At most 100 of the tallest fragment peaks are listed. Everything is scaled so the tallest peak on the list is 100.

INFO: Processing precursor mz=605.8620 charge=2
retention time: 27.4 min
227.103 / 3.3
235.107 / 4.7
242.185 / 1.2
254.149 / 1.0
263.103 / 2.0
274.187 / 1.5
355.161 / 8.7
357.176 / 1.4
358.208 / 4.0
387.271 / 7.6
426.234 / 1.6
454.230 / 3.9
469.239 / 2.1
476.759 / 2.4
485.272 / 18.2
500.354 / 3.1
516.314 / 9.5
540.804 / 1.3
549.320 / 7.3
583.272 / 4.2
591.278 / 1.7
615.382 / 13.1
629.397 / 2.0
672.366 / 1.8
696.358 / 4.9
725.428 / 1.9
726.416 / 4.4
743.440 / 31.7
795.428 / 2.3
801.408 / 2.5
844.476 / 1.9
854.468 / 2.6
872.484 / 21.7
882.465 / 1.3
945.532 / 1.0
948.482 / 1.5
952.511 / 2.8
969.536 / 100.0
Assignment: IKPEQVELVR - 0.99
Mods: none | Chemical formula: C54H95N15O16 | Mass error: +1.1 ppm | Explained intensity: 88% | Neutral mass: 1209.709 Da | Residues the ladder does not order: V9-R10
Labelled peaks: int. PE = 227.103, b2+ = 242.185, y2+ = 274.187, int. PEQ = 355.161, int. EQV = 357.176, y3+ = 387.271, int. PEQV = 454.230, y8-NH3++ = 476.759, y8++ = 485.272, y4+ = 516.314, y9-NH3++ = 540.804, y9++ = 549.320, int. PEQVE = 583.272, y5+ = 615.382, int. PEQVEL = 696.358, y6-H2O+ = 725.428, y6-NH3+ = 726.416, y6+ = 743.440, y7-H2O+ = 854.468, y7+ = 872.484, y8-NH3+ = 952.511, y8+ = 969.536

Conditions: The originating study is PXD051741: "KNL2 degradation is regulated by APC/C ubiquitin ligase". Species sampled: Arabidopsis thaliana. Sample conditions: extract: IgG bead affinity purification, in-gel tryptic digest. Protein digestion was performed with trypsin. Tandem mass spectra were obtained on maXis.